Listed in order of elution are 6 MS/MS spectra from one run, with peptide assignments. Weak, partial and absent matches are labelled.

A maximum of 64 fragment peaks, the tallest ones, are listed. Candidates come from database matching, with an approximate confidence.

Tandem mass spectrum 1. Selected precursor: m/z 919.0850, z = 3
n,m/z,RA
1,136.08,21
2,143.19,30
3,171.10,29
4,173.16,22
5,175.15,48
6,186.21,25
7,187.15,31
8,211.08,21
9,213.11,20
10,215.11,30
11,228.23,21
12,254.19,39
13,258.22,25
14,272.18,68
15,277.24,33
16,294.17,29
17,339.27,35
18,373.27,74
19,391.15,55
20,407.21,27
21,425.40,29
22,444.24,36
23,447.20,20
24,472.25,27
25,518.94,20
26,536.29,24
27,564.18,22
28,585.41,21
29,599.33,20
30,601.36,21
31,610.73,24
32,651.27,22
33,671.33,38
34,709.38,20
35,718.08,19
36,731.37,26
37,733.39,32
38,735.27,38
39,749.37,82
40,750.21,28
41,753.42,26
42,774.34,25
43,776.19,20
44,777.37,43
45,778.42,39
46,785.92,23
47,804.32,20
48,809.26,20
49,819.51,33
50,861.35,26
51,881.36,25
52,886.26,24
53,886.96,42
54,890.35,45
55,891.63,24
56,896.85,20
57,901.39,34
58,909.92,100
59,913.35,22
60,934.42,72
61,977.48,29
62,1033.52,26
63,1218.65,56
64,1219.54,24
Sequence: WM[+15.9949]TMRRWLEENPDDEFAQEVR via the M+1 peak, long shot; DC[+57.0215]AAAMGVNVTGMSEADGAKAC[+57.0215]IDAIR via the M+1 peak, long shot
More than one peptide fits the precursor and some of the fragments.
Observed mass: 2754.233 Da (M+1 peak)
Peak labels (first sequence): 175.15 = y1, 749.37 = y6, 774.34 = y18^3, 881.36 = b13^2, 731.37 = y6-18, 709.38 = b10-18^2, 407.21 = a3, 861.35 = b6-17 or y7-17, 750.21 = y6 13C

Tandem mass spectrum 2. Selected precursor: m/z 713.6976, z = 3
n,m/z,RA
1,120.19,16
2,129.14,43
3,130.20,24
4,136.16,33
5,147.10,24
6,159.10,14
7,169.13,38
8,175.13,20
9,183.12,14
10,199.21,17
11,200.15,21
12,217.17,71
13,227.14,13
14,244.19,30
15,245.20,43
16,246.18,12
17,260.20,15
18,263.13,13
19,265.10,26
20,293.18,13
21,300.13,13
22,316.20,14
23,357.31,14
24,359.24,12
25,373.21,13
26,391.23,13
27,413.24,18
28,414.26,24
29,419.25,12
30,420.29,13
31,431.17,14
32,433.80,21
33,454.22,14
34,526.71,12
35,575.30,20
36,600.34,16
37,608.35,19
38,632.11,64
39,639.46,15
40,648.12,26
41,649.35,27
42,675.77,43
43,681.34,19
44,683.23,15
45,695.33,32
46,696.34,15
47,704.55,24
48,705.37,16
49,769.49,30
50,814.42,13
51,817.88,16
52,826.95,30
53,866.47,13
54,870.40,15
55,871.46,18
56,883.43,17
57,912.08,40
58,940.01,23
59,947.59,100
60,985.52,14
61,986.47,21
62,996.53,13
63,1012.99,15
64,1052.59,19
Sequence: IMAGIDT[+27.9949]DIEGEARPQPGIK, very likely
Precursor error: +1.5 ppm
Observed mass: 2138.071 Da
Residues whose order the peaks leave open: I1-M2, I5-D8, I9-E10, G11-E12, A13-R14, P15-Q16
Peak labels: 147.10 = y1, 260.20 = y2, 414.26 = y4, 639.46 = y6, 866.47 = y8, 433.80 = y8^2, 1052.59 = y10, 526.71 = y10^2, 648.12 = y12^2, 245.20 = b2, 316.20 = b3, 373.21 = b4, 912.08 = b17^2, 129.14 = y1-18, 227.14 = b2-18, 217.17 = a2

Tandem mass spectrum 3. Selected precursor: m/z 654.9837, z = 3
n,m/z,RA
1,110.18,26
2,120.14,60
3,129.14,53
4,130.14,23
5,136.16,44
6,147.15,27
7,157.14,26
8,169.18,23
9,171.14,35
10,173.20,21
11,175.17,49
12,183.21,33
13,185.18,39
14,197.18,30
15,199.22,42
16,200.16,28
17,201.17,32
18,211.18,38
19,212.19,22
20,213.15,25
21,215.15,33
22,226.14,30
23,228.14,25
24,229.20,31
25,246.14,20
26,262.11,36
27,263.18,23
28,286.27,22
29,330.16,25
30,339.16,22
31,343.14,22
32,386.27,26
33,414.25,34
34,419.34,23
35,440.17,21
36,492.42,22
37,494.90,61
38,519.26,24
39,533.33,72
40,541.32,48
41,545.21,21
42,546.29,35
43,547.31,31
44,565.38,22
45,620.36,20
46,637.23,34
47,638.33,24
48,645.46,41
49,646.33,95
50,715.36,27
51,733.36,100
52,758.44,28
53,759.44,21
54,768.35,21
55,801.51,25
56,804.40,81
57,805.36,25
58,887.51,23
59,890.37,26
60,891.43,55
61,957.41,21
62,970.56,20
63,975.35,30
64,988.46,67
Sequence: GAN[+0.9840]GLMTGTGNPSASINMIR, very likely
Precursor error: -0.3 ppm
Observed mass: 1961.929 Da
Residues whose order the peaks leave open: G1-A2, N3-L5, T7-N11, S13-A14, S15-I16, M18-I19
Peak labels: 175.17 = y1, 419.34 = y3, 533.33 = y4, 733.36 = y6, 891.43 = y8, 988.46 = y9, 494.90 = y9^2, 129.14 = b2, 414.25 = b5, 545.21 = b6, 975.35 = b11, 157.14 = y1-18, 970.56 = y9-18, 226.14 = b3-18, 957.41 = b11-18, 386.27 = a5, 646.33 = b7 or y5, 804.40 = b9 or y7

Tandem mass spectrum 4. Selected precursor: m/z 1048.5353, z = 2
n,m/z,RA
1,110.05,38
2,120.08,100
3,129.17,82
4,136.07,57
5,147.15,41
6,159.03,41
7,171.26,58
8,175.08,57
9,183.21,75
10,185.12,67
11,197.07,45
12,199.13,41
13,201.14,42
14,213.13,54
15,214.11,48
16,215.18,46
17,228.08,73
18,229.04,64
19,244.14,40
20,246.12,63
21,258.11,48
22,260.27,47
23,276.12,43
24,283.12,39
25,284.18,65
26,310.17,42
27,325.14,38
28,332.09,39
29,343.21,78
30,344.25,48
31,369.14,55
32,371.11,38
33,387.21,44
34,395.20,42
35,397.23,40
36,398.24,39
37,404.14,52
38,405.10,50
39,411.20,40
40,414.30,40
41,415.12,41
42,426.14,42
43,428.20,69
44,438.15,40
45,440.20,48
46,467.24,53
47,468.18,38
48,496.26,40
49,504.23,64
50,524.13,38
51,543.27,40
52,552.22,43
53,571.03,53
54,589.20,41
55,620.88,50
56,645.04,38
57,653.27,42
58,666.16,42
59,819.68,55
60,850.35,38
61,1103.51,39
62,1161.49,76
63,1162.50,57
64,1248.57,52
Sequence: LATERC[+57.0215]DAIIAAGSNGAYLK via the M+2 peak, long shot; LATERC[+57.0215]DAIIAAGSN[+0.9840]GAYLK via the M+1 peak, long shot
The 1 Da shift has two readings: isotope or deamidation.
Observed mass: 2095.056 Da (M+2 peak)
Peak labels (first sequence): 147.15 = y1, 260.27 = y2, 589.20 = y12^2, 1248.57 = y13, 185.12 = b2, 415.12 = b4, 258.11 = a3, 136.07 = immonium Y

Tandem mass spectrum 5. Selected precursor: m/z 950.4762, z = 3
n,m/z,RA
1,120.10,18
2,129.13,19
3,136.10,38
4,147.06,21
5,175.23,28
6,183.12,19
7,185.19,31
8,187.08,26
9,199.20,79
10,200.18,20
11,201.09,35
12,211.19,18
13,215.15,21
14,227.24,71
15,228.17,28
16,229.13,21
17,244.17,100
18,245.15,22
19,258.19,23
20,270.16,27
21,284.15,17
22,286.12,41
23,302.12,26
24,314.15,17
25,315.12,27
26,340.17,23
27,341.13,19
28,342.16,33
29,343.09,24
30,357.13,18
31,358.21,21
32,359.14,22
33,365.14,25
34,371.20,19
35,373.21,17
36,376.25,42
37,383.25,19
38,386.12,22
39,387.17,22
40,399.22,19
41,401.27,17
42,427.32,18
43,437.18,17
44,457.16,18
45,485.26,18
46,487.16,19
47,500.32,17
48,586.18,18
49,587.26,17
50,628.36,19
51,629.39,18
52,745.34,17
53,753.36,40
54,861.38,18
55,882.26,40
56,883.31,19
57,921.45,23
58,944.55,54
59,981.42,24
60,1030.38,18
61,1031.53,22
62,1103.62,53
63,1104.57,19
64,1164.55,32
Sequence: none found
Observed mass: 2848.407 Da

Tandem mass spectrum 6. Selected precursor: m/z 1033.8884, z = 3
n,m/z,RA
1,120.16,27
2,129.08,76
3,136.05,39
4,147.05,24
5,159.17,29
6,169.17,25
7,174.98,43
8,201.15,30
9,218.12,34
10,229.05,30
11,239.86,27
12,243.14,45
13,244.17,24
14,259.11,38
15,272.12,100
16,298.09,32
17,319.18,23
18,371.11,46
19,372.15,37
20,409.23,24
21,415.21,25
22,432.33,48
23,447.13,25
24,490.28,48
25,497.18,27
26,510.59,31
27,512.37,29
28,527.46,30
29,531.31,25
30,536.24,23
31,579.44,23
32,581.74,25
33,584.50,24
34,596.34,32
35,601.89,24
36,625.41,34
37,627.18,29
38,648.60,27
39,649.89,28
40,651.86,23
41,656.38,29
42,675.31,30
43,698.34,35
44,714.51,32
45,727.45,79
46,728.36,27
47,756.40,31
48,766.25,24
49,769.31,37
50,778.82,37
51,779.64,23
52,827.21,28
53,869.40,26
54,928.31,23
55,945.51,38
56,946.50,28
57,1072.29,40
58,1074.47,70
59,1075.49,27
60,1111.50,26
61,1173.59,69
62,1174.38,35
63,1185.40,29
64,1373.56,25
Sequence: QIGGNADLSESLLEEVTSLVEWPVVLTAK via the M+2 peak, very likely
Observed mass: 3098.643 Da (M+2 peak)
Residues whose order the peaks leave open: Q1-D7, S9-S11, V16-W22, P23-V24
Peak labels: 147.05 = y1, 218.12 = y2, 319.18 = y3, 432.33 = y4, 531.31 = y5, 727.45 = y7, 656.38 = b7, 769.31 = b8, 1072.29 = b11, 1185.40 = b12, 649.89 = b13^2, 714.51 = b14^2, 778.82 = b15^2, 129.08 = y1-18, 201.15 = y2-17, 415.21 = y4-17, 159.17 = immonium W, 728.36 = y7 13C

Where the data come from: Protease: trypsin. The peptides were measured on Orbitrap Fusion Lumos. MS2 resolution: low (0.5 m/z tolerance).